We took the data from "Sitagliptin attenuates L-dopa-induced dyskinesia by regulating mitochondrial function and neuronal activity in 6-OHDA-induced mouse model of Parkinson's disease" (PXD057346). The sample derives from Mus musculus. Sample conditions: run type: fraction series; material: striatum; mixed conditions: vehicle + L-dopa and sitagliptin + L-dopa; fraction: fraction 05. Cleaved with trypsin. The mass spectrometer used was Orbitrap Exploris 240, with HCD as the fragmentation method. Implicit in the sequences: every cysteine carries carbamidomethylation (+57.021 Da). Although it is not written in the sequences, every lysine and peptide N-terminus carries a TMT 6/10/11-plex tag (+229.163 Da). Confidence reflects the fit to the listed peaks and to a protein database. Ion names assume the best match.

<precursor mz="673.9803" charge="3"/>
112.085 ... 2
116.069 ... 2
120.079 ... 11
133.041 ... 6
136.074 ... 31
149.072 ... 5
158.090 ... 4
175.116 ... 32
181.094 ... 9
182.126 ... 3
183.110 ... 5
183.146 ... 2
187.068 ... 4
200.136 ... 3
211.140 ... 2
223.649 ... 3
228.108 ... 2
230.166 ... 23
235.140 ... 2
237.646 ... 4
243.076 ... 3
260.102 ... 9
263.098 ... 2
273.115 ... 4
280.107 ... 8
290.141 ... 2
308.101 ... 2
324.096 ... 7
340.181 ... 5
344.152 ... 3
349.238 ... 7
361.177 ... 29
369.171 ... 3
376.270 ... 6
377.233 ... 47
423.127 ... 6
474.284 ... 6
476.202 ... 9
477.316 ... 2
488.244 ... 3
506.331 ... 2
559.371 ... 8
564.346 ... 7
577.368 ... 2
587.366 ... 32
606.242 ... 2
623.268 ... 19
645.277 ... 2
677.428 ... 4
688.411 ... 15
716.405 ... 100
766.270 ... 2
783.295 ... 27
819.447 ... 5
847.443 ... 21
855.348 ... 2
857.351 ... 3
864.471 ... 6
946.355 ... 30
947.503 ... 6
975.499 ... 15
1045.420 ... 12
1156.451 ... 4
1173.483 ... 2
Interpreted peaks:
| m/z | ion |
|---|---|
| 716.41 | b4 |
| 377.23 | b1 |
| 175.12 | y1 |
| 587.37 | b3 |
| 136.07 | immonium Y |
| 946.36 | y7 |
| 361.18 | y3 |
| 783.30 | y6 |
| 230.17 | tag ion |
| 847.44 | b5 |
| 623.27 | y5 |
| 975.50 | b6 |
| 688.41 | a4 |
| 1045.42 | y8 |
| 120.08 | immonium F |
| 476.20 | y4 |
| 260.10 | int MQ |
| 181.09 | y3^2 |
| 559.37 | a3 |
| 280.11 | int CF-CO |
| 349.24 | a1 |
| 324.10 | int YC |
| 423.13 | int CFD |
| 947.50 | a6 |
| 133.04 | immonium C(cam) |
| 474.28 | b2 |
| 340.18 | int PLE |
| 819.45 | a5 |
| 187.07 | int DA |
| 1156.45 | y9-NH3 |
| 158.09 | y1-NH3 |
| 273.12 | y2-NH3 |
| 344.15 | y3-NH3 |
| 290.14 | y2 |
| 606.24 | y5-NH3 |
| 766.27 | y6-NH3 |
| 308.10 | int CF |
| 112.09 | immonium R-NH3 |
| 1173.48 | y9 |
| 211.14 | int PL |
| 263.10 | int FD |
| 183.15 | int PL-CO |
Top candidate: FPLEMQVYCFDADR
Estimated probability: 99%
Modifications: only the fixed ones
Elemental formula: C88[13C]4H135N20[15N]O26S2
Matched intensity: 88%
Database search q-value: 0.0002
Observed mass: 2018.919 Da
Order not shown by the fragments: none